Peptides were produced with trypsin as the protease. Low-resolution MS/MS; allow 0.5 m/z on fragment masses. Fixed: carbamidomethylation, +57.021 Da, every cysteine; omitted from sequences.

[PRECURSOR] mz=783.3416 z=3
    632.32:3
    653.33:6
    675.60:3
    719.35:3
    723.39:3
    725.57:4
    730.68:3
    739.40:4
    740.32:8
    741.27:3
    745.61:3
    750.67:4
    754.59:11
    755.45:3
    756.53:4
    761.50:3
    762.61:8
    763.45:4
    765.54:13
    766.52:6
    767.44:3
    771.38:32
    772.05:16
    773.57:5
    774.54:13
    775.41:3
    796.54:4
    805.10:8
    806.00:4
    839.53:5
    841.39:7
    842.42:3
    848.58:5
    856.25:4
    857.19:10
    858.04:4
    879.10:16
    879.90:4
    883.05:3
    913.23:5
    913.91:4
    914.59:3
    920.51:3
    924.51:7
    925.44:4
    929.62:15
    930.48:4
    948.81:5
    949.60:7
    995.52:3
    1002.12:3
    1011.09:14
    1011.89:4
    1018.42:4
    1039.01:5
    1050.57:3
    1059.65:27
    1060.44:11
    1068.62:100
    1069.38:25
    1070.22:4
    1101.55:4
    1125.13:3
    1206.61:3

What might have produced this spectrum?
VIDYTFCYDKSDTSSTCASK
ID confidence: near certain
Could also be: nothing close

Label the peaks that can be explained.
740.32 (y(7)), 841.39 (y(8) +T), 879.10 (y(15)^2), 929.62 (y(16)^2 +T), 1011.09 (y(17)^2 +Y), 1068.62 (y(18)^2 +D), 739.40 (b(6)), 754.59 (b(12)^2), 805.10 (b(13)^2 +T), 1059.65 (y(18)-18^2), 741.27 (y(7)+i), 842.42 (y(8)+i)

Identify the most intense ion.
mz=1068.62; ion=y(18)^2; description=the last 18 residues (DYTFCYDKSDTSSTCASK), charge 2+